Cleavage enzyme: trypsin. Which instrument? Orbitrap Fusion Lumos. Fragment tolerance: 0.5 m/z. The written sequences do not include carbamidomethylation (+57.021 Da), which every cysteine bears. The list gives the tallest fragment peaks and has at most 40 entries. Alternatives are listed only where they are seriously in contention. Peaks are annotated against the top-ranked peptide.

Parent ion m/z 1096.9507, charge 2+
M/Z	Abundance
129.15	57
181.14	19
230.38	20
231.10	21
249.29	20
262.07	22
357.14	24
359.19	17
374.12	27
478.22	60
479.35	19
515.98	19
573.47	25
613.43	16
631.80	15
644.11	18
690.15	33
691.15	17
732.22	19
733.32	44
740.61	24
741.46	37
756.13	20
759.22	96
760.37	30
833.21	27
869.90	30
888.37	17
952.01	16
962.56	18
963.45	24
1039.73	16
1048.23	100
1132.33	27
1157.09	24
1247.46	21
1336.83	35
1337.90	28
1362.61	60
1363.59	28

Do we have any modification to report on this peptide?
Yes, the peptide carries phosphorylation on S13.

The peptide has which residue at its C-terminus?
That is lysine (K).

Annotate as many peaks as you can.
129.15: y1-H2O, 262.07: y2, 357.14: b3, 374.12: y3-NH3, 478.22: y4, 479.35: y4 isotope, 733.32: b6, 759.22: y7-H3PO4, 869.90: y15-H3PO4^2, 888.37: y8-H3PO4, 963.45: b8, 1048.23: parent-H3PO4^2, 1132.33: y10-H3PO4, 1247.46: y11-H3PO4, 1336.83: b11, 1337.90: b11 isotope, 1362.61: y12-H3PO4, 1363.59: y12-H3PO4 isotope

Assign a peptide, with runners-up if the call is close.
- KVEFTKDDDEEPS[Phospho]DSEDK, probability 0.98

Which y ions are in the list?
y2 and y4.